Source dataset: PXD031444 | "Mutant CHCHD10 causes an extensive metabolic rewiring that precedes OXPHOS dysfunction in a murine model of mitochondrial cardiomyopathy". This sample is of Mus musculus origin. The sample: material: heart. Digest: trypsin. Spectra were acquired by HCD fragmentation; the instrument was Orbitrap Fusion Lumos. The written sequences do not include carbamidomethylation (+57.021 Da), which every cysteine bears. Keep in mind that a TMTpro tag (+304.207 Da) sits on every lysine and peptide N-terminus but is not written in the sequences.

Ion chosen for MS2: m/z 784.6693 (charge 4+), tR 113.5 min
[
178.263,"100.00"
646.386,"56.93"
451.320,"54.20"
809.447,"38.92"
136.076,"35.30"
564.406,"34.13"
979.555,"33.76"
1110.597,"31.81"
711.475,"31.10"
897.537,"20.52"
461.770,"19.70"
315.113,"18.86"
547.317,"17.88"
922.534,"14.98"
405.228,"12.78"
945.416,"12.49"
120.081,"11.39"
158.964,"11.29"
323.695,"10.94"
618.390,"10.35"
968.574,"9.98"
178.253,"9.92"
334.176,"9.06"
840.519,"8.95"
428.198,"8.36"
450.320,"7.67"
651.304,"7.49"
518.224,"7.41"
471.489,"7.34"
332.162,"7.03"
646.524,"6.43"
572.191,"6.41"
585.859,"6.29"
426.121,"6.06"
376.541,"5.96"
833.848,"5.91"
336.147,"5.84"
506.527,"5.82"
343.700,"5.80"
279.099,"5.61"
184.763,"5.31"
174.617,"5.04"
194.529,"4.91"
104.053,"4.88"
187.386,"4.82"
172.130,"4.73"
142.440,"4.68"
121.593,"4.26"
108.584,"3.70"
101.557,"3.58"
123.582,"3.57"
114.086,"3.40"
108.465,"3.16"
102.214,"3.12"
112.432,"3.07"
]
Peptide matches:
#1 GQGVYLGMPGCLPAYDALAGEFIK, 0.99
Elemental formula: C131[13C]14H225N29[15N]4O39S2; Theoretical neutral mass: 3134.6430 Da; Precursor mass error: +1.6 ppm; Bond coverage: 12 of 23; Source protein: Endoplasmic reticulum resident protein 29 (Erp29, P57759); Position in protein: 149-172; Protein's organism: Mus musculus; Measured neutral mass: 3134.648 Da; Residues the ladder does not order: G1-G3, P9-L18
Peak annotations:
- 104.053: Imm-M
- 120.081: Imm-F
- 136.076: Imm-Y
- 279.099: int(YD)
- 315.113: int(PGC)
- 332.162: int(PAY)
- 334.176: int(YLG)
- 428.198: int(PGCL)
- 451.320: y1
- 518.224: int(PAYDA)
- 547.317: b3
- 564.406: y2
- 618.390: a4
- 646.386: b4
- 711.475: y3
- 809.447: b5
- 840.519: y4
- 897.537: y5
- 922.534: b6
- 968.574: y6
- 979.555: b7
- 1110.597: b8